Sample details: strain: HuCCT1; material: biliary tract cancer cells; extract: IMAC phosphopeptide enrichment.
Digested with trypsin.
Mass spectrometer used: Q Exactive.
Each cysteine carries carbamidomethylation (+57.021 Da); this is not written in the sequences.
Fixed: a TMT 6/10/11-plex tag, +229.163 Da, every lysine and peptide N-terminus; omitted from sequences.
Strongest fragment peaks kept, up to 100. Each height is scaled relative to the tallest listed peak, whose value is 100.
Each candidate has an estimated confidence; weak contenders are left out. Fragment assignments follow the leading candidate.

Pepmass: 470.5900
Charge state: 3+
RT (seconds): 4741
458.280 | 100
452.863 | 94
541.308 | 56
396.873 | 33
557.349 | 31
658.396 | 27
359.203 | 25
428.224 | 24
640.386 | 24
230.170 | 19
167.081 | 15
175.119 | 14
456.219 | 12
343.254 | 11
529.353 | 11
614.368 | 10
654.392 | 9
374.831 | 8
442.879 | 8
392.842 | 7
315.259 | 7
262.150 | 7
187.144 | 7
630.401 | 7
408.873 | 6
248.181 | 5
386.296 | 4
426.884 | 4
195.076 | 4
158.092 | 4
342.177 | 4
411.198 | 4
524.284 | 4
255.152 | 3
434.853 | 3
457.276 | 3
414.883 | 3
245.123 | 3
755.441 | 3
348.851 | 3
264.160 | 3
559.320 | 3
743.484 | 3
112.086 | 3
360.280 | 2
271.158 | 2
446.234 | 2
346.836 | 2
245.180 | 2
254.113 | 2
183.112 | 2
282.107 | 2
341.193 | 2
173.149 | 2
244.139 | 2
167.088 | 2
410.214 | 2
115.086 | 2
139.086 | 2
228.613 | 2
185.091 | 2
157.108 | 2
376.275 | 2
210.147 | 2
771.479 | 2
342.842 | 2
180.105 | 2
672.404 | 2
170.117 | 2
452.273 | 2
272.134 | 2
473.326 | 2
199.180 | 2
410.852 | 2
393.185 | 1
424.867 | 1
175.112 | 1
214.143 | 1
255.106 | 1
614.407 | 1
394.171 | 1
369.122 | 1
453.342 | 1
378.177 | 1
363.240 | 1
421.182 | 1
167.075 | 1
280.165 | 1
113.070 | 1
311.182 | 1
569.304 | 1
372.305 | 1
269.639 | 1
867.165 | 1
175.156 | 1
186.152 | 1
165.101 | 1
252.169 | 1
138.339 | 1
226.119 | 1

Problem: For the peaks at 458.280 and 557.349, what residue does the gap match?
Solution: Difference 99.069, in line with valine (V) (residue mass 99.068).

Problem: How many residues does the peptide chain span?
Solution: Residues: 10.

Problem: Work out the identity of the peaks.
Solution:
112.09: imm R-17
157.11: y1-18
158.09: y1-17
167.08: int. PS-18
175.12: y1
180.11: y3^2
185.09: int. PS
230.17: tag ion
244.14: y2-18
245.12: y2-17
262.15: y2
271.16: y5-98^2
315.26: a1
341.19: y3-18
342.18: y3-17
343.25: b1
359.20: y3
394.17: int. ILS[Phospho]
428.22: y4-98
458.28: b2
529.35: a3
541.31: y5-98
557.35: b3
630.40: a4
640.39: b4-18
654.39: y6-98
658.40: b4
743.48: a5
755.44: y7-98
771.48: b5

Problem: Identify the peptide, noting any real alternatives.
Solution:
* LDVTILS[Phospho]PSR [almost certain, 99%]

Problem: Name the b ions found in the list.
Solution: b1, b2, b3, b4 and b5.